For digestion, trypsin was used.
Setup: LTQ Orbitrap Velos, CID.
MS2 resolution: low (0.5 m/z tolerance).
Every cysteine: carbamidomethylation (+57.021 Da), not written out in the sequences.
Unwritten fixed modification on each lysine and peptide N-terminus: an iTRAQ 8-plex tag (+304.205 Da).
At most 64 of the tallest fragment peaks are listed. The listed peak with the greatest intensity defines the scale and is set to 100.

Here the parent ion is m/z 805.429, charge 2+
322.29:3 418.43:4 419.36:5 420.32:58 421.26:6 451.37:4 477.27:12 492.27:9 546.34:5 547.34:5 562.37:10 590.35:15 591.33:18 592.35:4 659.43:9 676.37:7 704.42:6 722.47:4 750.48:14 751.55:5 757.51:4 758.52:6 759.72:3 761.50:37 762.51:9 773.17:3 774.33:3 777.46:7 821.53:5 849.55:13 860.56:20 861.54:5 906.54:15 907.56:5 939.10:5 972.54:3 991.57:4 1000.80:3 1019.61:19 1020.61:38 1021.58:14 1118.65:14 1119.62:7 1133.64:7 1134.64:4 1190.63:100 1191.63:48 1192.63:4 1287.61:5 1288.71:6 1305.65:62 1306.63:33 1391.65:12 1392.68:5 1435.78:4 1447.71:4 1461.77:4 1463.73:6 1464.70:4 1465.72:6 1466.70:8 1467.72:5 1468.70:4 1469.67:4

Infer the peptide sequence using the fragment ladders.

From precursor m/z 805.429 and charge 2+, the neutral mass comes to 1608.843 Da.

y series | from C-terminus | start H2O + H+ (19.018):
y? 492.27: +473.25 = an unassigned stretch
y? 591.33: +99.06 = V
y? 704.42: +113.09 = L/I
y? 761.50: +57.08 = G
y? 860.56: +99.06 = V
y? 1020.61: +160.05 = C(+57.02)
y? 1133.64: +113.03 = L/I
y? 1190.63: +56.99 = G
The whole peptide (MH+) lies 419.22 above the last y ion, matching D with the terminal +304.21

b-ion series, N-terminus onward, starting at 1.007 (a proton):
b1 420.32: +419.31 = D with the terminal +304.21
b2 477.27: +56.95 = G
b3 590.35: +113.08 = L/I
b4 750.48: +160.13 = C(+57.02)
b5 849.55: +99.07 = V
b6 906.54: +56.99 = G
b7 1019.61: +113.07 = L/I
b8 1118.65: +99.04 = V
b? 1435.78: +317.13 = possibly M + W (order not shown)
Final b -> MH+ less water: 156.06 = R

So far the sequence reads DGLCVGLV<317.13>R, with masses in place of the unread parts. L stands for leucine or isoleucine, which have the same mass.

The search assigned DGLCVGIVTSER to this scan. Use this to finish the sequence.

317.13 = TSE (calculated 317.122)
Its calculated mass is 1608.845 Da, and the precursor gives 1608.843.

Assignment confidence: 99%
Assignments: 420.32 is b1+, 421.26 is b1+ isotope, 477.27 is b2+, 492.27 is y4+, 562.37 is a3+, 590.35 is b3+, 591.33 is y5+, 592.35 is y5+ isotope, 704.42 is y6+, 722.47 is a4+, 750.48 is b4+, 751.55 is b4+ isotope, 761.50 is y7+, 762.51 is y7+ isotope, 821.53 is a5+, 849.55 is b5+, 860.56 is y8+, 861.54 is y8+ isotope, 906.54 is b6+, 907.56 is b6+ isotope, 991.57 is a7+, 1019.61 is b7+, 1020.61 is y9+, 1021.58 is y9+ isotope, 1118.65 is b8+, 1119.62 is b8+ isotope, 1133.64 is y10+, 1134.64 is y10+ isotope, 1190.63 is y11+, 1191.63 is y11+ isotope, 1288.71 is b10-H2O+, 1435.78 is b11+